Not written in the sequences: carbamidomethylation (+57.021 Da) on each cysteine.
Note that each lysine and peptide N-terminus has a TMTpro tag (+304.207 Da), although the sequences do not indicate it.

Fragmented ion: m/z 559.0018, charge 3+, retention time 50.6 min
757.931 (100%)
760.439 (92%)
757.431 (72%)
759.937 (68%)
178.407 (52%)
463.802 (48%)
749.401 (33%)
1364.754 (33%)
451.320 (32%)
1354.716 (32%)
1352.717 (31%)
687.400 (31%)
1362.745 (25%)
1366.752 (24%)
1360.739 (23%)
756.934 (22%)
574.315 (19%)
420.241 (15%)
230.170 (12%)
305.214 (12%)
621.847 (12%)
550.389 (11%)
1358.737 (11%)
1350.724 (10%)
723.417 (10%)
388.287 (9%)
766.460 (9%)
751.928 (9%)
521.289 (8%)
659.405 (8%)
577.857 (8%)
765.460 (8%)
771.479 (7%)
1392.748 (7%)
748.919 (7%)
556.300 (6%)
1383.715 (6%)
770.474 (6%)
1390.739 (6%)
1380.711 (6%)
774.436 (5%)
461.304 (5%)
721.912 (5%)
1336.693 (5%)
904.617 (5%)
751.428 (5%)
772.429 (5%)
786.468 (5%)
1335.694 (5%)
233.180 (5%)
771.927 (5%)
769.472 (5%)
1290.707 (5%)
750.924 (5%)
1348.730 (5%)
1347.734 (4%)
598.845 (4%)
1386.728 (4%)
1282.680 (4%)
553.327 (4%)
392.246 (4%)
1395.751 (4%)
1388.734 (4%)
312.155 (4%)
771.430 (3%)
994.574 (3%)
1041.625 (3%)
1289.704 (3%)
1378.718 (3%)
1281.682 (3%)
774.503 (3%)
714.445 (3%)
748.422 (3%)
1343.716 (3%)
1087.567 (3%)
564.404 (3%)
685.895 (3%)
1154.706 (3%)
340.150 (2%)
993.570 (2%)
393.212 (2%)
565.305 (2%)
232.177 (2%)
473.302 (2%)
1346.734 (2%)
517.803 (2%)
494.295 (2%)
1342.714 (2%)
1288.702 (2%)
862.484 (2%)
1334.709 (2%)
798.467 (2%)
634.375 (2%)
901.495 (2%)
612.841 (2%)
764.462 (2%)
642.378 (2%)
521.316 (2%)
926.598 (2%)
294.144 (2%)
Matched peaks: none made
Leading candidate: unidentified
Measured neutral mass: 1673.984 Da

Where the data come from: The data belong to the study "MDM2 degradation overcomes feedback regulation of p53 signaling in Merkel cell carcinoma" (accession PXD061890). The sample under study is from Homo sapiens. Protease used: trypsin. Instrument: Orbitrap Fusion Lumos; fragmentation: HCD.